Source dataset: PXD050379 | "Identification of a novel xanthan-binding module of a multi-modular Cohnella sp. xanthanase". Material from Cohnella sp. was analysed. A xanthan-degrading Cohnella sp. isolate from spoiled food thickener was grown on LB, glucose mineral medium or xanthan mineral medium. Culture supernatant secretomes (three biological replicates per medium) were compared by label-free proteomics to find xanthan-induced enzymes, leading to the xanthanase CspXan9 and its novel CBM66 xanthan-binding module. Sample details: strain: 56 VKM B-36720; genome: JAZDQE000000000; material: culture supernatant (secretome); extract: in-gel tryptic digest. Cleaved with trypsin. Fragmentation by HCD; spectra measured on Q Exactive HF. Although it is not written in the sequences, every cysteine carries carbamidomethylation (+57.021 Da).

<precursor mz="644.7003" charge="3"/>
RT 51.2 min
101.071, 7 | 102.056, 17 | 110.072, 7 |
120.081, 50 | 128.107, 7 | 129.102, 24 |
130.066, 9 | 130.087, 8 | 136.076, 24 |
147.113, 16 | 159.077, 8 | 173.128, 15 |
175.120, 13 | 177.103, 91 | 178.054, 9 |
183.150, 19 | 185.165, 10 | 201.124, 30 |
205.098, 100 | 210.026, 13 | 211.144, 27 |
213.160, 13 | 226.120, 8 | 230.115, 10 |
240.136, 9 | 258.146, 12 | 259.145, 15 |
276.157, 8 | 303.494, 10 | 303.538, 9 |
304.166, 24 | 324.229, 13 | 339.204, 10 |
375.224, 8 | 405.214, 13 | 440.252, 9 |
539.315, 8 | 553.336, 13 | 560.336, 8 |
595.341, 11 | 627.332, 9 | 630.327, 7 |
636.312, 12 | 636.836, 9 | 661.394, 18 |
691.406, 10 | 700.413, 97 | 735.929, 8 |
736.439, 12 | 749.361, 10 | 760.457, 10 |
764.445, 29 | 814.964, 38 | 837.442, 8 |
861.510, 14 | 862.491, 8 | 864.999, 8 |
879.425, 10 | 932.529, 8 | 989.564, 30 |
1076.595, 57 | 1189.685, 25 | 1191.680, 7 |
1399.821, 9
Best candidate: not identified
Neutral mass: 1931.079 Da